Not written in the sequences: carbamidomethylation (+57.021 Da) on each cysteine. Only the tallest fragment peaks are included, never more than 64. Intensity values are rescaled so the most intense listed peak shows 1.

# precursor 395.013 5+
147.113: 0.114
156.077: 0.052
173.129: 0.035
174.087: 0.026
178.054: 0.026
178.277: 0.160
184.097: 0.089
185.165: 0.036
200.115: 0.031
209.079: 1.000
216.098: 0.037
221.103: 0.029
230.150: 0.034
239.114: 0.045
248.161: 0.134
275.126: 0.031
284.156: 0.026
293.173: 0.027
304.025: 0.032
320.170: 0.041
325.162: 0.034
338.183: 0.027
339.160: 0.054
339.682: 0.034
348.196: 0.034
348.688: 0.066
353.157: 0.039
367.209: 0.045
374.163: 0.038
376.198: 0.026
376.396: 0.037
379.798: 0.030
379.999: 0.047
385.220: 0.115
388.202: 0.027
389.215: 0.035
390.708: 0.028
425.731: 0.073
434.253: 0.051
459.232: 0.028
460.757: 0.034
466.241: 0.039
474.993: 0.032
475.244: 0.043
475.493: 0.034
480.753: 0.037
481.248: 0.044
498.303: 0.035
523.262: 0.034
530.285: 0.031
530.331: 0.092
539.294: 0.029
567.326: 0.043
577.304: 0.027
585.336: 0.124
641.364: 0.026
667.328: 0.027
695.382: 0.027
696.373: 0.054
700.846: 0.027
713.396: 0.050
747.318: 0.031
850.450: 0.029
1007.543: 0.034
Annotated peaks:
* 147.113 = y1
* 248.161 = y2
* 385.220 = y3
* 498.303 = y4
* 585.336 = y5
* 293.173 = y5++
* 713.396 = y6
* 850.450 = y7
* 425.731 = y7++
* 284.156 = y7+++
* 539.294 = y9++
* 230.150 = y2-H2O
* 367.209 = y3-H2O
* 567.326 = y5-H2O
* 695.382 = y6-H2O
* 696.373 = y6-NH3
* 348.196 = y6-H2O++
* 348.688 = y6-NH3++
* 480.753 = y8-H2O++
* 481.248 = y8-NH3++
* 530.285 = y9-H2O++
* 174.087 = a2
* 320.170 = int SIH-H2O
* 338.183 = int SIH
* 353.157 = int HQS
* 459.232 = int SSQR
* 466.241 = int HQSI
Likeliest peptide: NSSQRAHLVQHQSIHTK
Reliability: 99%
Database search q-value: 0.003 | Taxon: Homo sapiens | Measured neutral mass: 1970.029 Da | Order taken from the database: N1-L8, V9-Q10

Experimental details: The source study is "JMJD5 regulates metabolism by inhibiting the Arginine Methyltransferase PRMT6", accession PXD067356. Species in the dataset: Homo sapiens and Mus musculus. Sample details: genotype: JMJD5 wild type. Enzymatic digestion was performed using trypsin. Fragmentation was carried out by HCD, with Orbitrap Fusion Lumos as the instrument.